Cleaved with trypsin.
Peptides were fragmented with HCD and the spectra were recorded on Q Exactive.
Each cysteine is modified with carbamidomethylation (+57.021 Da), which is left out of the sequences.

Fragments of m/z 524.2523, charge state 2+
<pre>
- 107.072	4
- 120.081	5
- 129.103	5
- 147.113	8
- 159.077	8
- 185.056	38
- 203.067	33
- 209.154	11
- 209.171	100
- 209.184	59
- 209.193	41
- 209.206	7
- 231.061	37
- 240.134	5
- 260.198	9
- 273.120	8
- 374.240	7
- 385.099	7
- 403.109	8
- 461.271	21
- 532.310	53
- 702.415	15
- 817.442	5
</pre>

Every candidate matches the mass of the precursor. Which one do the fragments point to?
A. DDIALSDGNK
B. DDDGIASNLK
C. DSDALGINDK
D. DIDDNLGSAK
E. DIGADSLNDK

B = DDDGIASNLK.

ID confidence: confident, 99%
Peak assignments: y1-H2O 129.103, y1 147.113, internal AS 159.077, a2 203.067, b2 231.061, y2 260.198, internal ASN 273.120, y3 374.240, b4-H2O 385.099, b4 403.109, y4 461.271, y5 532.310, y7 702.415, y8 817.442